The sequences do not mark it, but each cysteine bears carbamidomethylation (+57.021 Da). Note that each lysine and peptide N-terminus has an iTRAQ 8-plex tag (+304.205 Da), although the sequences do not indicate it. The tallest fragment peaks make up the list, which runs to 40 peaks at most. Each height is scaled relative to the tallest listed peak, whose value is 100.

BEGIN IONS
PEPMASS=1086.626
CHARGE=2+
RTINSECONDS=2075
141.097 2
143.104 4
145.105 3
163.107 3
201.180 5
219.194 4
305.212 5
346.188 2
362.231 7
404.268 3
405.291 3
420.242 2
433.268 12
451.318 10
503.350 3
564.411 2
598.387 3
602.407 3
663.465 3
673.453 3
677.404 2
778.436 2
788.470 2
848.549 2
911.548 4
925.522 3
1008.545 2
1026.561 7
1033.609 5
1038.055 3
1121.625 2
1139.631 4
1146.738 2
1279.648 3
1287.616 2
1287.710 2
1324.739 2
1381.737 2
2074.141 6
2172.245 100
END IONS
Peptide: GAPFTFTLGQGQVIK - 99%
Monoisotopic mass: 2171.2564 Da; Cleavages seen: 12 of 14; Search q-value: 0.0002
Fragment matches:
precursor	2172.245
b2	433.268
y1	451.318
b1	362.231
b7	1026.561
y7	1033.609
intact tag	305.212
b8	1139.631
a2	405.291
b6	925.522
y3	663.465
b7-H2O	1008.545
b11	1381.737
y2	564.411
b4	677.404
b10	1324.739
y8	1146.738
b5	778.436
y5	848.549
b8-H2O	1121.625

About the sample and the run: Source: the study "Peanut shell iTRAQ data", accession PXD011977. Species of origin: Arachis hypogaea. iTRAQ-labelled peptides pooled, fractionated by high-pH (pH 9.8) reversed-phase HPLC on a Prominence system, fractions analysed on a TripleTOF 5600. The enzyme used for digestion was trypsin. Spectrometer: TripleTOF 5600.